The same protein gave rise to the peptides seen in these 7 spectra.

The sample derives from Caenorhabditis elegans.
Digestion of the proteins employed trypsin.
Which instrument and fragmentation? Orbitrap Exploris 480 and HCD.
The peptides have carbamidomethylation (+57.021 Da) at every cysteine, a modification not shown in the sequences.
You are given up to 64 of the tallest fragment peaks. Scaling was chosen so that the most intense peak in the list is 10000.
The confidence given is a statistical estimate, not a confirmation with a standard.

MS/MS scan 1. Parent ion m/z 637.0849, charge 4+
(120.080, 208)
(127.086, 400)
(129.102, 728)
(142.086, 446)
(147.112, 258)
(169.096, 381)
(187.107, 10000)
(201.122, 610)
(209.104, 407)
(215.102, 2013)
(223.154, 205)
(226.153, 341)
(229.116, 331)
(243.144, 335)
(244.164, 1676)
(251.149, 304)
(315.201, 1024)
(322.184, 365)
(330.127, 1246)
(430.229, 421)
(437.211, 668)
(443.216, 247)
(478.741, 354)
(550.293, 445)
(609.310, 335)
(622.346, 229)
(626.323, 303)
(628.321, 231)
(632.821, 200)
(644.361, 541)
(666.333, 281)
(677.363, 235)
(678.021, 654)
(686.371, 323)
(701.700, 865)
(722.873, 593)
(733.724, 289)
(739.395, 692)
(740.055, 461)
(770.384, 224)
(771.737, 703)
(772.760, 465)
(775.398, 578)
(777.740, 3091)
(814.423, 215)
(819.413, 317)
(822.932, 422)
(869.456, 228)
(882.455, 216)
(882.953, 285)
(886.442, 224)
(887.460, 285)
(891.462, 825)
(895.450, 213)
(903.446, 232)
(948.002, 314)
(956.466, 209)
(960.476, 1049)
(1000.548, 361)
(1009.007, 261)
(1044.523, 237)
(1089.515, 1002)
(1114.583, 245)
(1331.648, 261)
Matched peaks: 147.112 (y1), 244.164 (y2), 315.201 (y3), 430.229 (y4), 644.361 (y6), 775.398 (y7), 903.446 (y8), 960.476 (y9), 1089.515 (y10), 609.310 (y11++), 1331.648 (y12), 666.333 (y12++), 722.873 (y13++), 822.932 (y15++), 891.462 (y16++), 948.002 (y17++), 678.021 (y18+++), 701.700 (y19+++), 739.395 (y20+++), 777.740 (y21+++), 215.102 (b2), 330.127 (b3), 443.216 (b4), 129.102 (y1-H2O), 226.153 (y2-H2O), 814.423 (y15-NH3++), 882.455 (y16-H2O++), 882.953 (y16-NH3++), 187.107 (a2), 632.821 (precursor-NH3++++), 169.096 (internal-AP), 201.122 (internal-TV), 209.104 (internal-AH), 223.154 (internal-HI-CO), 229.116 (internal-DL), 243.144 (internal-NK), 251.149 (internal-HI), 322.184 (internal-LAH), 437.211 (internal-DLAH)
Best match: DVDLAHIHTVINKEGQMTIDAPK (near certain, 99%)

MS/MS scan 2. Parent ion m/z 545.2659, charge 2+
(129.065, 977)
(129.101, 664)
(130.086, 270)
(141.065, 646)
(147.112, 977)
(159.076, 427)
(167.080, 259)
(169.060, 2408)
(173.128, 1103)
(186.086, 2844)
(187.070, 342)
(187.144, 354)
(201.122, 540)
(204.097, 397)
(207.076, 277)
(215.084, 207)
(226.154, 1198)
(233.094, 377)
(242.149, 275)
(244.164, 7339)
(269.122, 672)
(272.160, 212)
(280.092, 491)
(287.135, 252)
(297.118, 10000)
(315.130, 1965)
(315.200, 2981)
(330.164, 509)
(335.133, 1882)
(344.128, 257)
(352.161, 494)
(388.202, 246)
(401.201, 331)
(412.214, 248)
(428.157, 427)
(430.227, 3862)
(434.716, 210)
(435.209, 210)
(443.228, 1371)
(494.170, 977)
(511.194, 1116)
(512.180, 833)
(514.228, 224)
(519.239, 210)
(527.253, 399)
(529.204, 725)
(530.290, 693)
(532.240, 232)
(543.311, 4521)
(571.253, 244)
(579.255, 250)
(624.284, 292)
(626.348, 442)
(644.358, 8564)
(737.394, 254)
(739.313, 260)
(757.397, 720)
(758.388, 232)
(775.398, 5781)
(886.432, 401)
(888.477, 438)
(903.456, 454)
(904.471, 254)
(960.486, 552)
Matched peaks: 147.112 (y1), 244.164 (y2), 315.200 (y3), 430.227 (y4), 543.311 (y5), 272.160 (y5++), 644.358 (y6), 775.398 (y7), 388.202 (y7++), 903.456 (y8), 960.486 (y9), 187.070 (b2), 315.130 (b3), 129.101 (y1-H2O), 130.086 (y1-NH3), 226.154 (y2-H2O), 412.214 (y4-H2O), 626.348 (y6-H2O), 886.432 (y8-NH3), 443.228 (y8-H2O++), 169.060 (b2-H2O), 297.118 (b3-H2O), 428.157 (b4-H2O), 529.204 (b5-H2O), 159.076 (a2), 287.135 (a3), 186.086 (internal-GQ), 215.084 (internal-MT-H2O), 233.094 (internal-MT), 330.164 (internal-TID), 401.201 (internal-TIDA)
Best match: EGQMTIDAPK (near certain, 99%)

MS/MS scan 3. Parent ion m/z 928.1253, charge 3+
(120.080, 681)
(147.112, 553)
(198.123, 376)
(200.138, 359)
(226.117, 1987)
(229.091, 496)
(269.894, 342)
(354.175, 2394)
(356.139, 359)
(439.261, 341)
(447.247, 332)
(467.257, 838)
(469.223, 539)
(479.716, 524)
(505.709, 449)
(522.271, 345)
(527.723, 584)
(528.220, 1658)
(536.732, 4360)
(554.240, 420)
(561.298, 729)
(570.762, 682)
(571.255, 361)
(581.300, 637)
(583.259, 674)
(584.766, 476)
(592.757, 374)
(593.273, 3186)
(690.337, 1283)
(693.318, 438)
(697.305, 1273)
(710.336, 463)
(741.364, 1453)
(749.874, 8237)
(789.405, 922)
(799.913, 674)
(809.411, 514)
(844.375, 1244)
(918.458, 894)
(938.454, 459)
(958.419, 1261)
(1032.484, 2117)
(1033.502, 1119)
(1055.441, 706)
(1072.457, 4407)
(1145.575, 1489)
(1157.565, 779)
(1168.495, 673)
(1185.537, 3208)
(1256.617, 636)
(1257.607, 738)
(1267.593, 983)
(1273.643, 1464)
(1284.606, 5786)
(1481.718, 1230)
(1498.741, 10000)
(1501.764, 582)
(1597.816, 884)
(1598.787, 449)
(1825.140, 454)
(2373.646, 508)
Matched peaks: 147.112 (y1), 447.247 (y4), 561.298 (y5), 690.337 (y6), 789.405 (y7), 918.458 (y8), 1032.484 (y9), 1145.575 (y10), 1273.643 (y11), 1498.741 (y13), 749.874 (y13++), 1597.816 (y14), 1157.565 (y20++), 356.139 (b3), 469.223 (b4), 583.259 (b5), 697.305 (b6), 844.375 (b7), 958.419 (b8), 479.716 (b8++), 1072.457 (b9), 536.732 (b9++), 1185.537 (b10), 593.273 (b10++), 1284.606 (b11), 1256.617 (y11-NH3), 1481.718 (y13-NH3), 741.364 (y13-NH3++), 1055.441 (b9-NH3), 527.723 (b9-H2O++), 528.220 (b9-NH3++), 1168.495 (b10-NH3), 584.766 (b10-NH3++), 1267.593 (b11-NH3), 198.123 (internal-PQ-CO), 226.117 (internal-PQ), 229.091 (internal-NN), 354.175 (internal-PQQ), 467.257 (internal-PQQL), 581.300 (internal-PQQLN), 120.080 (Imm-F)
Best match: HSMLNNFNNIVPQQLNEVENTAQK (near certain, 99%)

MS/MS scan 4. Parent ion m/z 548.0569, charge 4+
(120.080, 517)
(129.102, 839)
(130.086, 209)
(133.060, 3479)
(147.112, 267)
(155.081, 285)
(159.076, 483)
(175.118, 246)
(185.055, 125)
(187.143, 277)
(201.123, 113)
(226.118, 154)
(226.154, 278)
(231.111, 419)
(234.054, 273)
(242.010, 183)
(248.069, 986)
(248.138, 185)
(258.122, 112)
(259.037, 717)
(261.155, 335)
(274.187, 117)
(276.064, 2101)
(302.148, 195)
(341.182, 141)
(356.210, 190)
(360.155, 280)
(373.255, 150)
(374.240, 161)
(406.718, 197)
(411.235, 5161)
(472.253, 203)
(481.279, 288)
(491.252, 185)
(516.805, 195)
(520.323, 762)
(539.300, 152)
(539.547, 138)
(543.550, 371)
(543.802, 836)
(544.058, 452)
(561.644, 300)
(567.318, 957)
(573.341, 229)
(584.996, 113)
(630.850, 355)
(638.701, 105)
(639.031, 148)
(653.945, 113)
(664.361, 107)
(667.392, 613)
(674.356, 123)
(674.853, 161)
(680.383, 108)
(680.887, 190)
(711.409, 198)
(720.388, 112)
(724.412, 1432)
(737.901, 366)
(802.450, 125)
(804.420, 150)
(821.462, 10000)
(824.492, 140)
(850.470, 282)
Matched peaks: 147.112 (y1), 261.155 (y2), 374.240 (y3), 711.409 (y6), 356.210 (y6++), 824.492 (y7), 481.279 (y8++), 516.805 (y9++), 573.341 (y10++), 630.850 (y11++), 680.383 (y12++), 737.901 (y13++), 850.470 (y15++), 567.318 (y15+++), 638.701 (y17+++), 539.300 (b14+++), 129.102 (y1-H2O), 130.086 (y1-NH3), 258.122 (b2-H2O), 360.155 (b3-NH3), 472.253 (b4-H2O), 406.718 (b7-H2O++), 674.356 (b12-H2O++), 674.853 (b12-NH3++), 248.138 (a2), 543.550 (precursor-H2O++++), 543.802 (precursor-NH3++++), 120.080 (Imm-F), 544.058 (precursor-NH3++++ 13C), 639.031 (y17+++ 13C)
Best match: QFTLPKDVDLAHIHTVINK (near certain, 99%)

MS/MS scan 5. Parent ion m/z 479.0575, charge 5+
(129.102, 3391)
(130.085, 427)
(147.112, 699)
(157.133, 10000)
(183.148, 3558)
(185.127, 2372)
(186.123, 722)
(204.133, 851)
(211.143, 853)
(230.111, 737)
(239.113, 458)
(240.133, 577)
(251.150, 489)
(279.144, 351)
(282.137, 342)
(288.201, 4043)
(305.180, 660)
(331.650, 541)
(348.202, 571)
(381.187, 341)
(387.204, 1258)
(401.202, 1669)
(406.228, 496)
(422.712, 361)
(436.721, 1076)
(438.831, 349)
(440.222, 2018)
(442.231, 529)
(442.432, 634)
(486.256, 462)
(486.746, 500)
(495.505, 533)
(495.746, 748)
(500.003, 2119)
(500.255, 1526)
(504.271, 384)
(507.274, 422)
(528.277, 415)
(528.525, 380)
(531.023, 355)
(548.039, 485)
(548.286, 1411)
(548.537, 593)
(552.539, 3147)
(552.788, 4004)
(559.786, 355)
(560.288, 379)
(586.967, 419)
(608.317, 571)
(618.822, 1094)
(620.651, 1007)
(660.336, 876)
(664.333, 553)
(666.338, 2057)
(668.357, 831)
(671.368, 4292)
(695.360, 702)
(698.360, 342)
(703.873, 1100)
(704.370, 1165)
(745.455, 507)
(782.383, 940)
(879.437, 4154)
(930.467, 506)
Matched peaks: 147.112 (y1), 204.133 (y2), 305.180 (y3), 406.228 (y4), 507.274 (y5), 608.317 (y6), 695.360 (y7), 782.383 (y8), 879.437 (y9), 440.222 (y9++), 504.271 (y10++), 618.822 (y12++), 668.357 (y13++), 703.873 (y14++), 586.967 (y18+++), 930.467 (y19++), 620.651 (y19+++), 666.338 (y20+++), 442.231 (y22^5), 185.127 (b2), 129.102 (y1-H2O), 130.085 (y1-NH3), 186.123 (y2-H2O), 559.786 (y11-NH3++), 157.133 (a2), 183.148 (internal-LP-CO), 211.143 (internal-LP), 230.111 (internal-TQ), 239.113 (internal-HT), 251.150 (internal-IH), 348.202 (internal-PIH), 442.432 (y22^5 13C), 560.288 (y11-NH3++ 13C), 704.370 (y14++ 13C)
Best match: ALPIHTSAGHAVTQKPSSTTTTGK (near certain, 99%)

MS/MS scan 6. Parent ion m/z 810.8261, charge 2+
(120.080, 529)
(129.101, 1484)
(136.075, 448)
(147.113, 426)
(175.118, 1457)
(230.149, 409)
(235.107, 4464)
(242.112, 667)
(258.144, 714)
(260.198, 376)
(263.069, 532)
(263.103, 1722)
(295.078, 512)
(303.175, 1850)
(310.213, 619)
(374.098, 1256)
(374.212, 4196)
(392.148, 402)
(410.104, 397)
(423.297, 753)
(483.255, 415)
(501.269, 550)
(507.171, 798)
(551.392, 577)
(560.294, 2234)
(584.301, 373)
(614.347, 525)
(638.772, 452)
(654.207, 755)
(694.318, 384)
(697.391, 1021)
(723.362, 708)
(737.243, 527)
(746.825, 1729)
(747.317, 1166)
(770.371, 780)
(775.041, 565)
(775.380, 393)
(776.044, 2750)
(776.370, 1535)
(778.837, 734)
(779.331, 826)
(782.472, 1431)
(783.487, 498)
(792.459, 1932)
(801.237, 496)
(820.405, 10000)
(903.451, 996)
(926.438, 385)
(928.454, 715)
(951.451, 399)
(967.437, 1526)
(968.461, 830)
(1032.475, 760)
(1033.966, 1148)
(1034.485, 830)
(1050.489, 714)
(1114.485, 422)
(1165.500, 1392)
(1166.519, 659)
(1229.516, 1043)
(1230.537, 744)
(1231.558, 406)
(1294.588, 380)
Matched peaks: 175.118 (y1), 303.175 (y2), 374.212 (y3), 560.294 (y4), 723.362 (y5), 820.405 (y6), 967.437 (y7), 1114.485 (y8), 1229.516 (y9), 263.103 (b2), 392.148 (b3), 507.171 (b4), 654.207 (b5), 801.237 (b6), 903.451 (y7-CH4SO), 1165.500 (y9-CH4SO), 737.243 (b6-CH4SO), 235.107 (a2), 263.069 (internal-DM(+15.99)), 295.078 (internal-M(+15.99)M(+15.99)), 410.104 (internal-DM(+15.99)M(+15.99)), 120.080 (Imm-F), 136.075 (Imm-Y)
Best match: DFEDM(+15.99)M(+15.99)PYWAQR (near certain, 99%)

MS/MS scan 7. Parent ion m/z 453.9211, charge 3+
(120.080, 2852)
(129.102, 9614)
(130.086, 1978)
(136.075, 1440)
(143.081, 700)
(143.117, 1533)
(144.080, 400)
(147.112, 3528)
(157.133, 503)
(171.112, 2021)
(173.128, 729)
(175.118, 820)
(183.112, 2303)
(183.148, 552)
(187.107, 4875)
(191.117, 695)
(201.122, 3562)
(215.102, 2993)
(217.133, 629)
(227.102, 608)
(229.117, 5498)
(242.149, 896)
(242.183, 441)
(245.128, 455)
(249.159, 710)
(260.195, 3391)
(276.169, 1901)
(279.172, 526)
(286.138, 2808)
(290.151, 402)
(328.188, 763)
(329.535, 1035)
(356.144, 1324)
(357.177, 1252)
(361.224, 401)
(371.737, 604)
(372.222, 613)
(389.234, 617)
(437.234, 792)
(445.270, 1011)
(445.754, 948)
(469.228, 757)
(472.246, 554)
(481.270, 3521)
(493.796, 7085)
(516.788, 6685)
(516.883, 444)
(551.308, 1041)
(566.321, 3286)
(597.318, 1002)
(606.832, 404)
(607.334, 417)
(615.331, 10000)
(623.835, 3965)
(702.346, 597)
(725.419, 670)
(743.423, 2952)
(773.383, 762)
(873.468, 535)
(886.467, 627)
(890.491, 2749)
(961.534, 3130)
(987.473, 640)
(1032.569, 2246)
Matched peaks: 147.112 (y1), 260.195 (y2), 389.234 (y3), 615.331 (y5), 743.423 (y6), 372.222 (y6++), 890.491 (y7), 445.754 (y7++), 961.534 (y8), 481.270 (y8++), 1032.569 (y9), 516.788 (y9++), 566.321 (y10++), 623.835 (y11++), 229.117 (b2), 328.188 (b3), 129.102 (y1-H2O), 130.086 (y1-NH3), 242.183 (y2-H2O), 597.318 (y5-H2O), 725.419 (y6-H2O), 873.468 (y7-NH3), 437.234 (y7-NH3++), 201.122 (a2), 143.081 (internal-AA), 143.117 (internal-VA-CO), 171.112 (internal-VA), 187.107 (internal-DV-CO), 215.102 (internal-DV), 227.102 (internal-PE), 242.149 (internal-VAA), 276.169 (internal-FK), 286.138 (internal-DVA), 290.151 (internal-AAF), 356.144 (internal-PEE), 357.177 (internal-DVAA), 469.228 (internal-PEEL), 120.080 (Imm-F)
Best match: LDVAAFKPEELK (near certain, 99%)

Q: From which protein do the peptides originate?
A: Stress-induced protein 1 (sip-1, Q20363).

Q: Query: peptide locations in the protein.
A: DFEDMMPYWAQR (17-28), HSMLNNFNNIVPQQLNEVENTAQK (29-52), LDVAAFKPEELK (57-68), QFTLPKDVDLAHIHTVINK (98-116), DVDLAHIHTVINKEGQMTIDAPK (104-126), EGQMTIDAPK (117-126), ALPIHTSAGHAVTQKPSSTTTTGK (135-158).

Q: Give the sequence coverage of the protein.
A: 64% of the protein: 101 of 159 residues.